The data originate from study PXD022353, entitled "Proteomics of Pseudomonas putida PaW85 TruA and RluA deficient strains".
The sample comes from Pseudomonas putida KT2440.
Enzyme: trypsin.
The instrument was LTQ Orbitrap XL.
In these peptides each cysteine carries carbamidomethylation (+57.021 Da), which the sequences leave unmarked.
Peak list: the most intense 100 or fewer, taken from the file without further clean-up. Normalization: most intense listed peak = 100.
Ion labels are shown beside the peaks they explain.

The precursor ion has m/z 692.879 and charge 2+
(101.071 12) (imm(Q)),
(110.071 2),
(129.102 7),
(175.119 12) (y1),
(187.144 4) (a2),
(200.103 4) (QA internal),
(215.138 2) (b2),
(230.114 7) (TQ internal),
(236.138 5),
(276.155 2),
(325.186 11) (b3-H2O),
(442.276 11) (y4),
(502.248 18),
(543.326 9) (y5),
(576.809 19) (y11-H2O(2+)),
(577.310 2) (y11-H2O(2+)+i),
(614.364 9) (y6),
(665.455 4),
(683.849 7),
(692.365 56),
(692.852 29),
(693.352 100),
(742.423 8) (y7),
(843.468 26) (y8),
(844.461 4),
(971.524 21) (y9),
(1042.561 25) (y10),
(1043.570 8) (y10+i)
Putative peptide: ITQAQTQATGPLR (firm, 99%)
Formula: C58H101N19O20 | Monoisotopic mass: 1383.7470 Da | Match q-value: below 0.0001 | From protein: Lipoprotein (PP_0512, Q88QI1) | Location: 118-130 | Taxon: Pseudomonas putida | Neutral mass: 1383.743 Da